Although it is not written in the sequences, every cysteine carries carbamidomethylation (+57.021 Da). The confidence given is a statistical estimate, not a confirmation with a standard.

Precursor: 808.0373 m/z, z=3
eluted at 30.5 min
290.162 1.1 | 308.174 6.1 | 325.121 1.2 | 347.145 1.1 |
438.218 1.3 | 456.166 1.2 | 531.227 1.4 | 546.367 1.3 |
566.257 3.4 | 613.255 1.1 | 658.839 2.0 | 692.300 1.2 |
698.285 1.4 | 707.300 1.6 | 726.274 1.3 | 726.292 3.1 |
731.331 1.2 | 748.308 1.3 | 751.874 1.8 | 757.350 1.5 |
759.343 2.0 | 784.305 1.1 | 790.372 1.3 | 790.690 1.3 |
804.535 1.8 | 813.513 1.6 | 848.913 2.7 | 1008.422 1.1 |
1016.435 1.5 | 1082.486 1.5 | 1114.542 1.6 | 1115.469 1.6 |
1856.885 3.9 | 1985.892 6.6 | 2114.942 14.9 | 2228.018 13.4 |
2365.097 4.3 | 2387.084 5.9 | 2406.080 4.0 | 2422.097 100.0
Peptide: GHIEECGHWTQMERPAELNK
ID confidence: highly likely
Calculated monoisotopic mass: 2421.0954 Da
Error: -2.2 ppm
Bonds covered: 8 of 19
Measured neutral mass: 2421.090 Da
What each peak is: 290.162 [b3-H2O]; 308.174 [b3]; 566.257 [b5]; 658.839 [y11++]; 726.292 [b6]; 751.874 [y12++]; 848.913 [y14++]; 1016.435 [b17-NH3++]; 1856.885 [y15]; 1985.892 [y16]; 2114.942 [y17]; 2228.018 [y18]; 2365.097 [y19]; 2422.097 [p]

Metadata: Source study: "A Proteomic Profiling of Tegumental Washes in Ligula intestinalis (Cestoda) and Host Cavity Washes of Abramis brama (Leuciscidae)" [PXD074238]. Digestion was done with trypsin. Acquired on timsTOF Pro.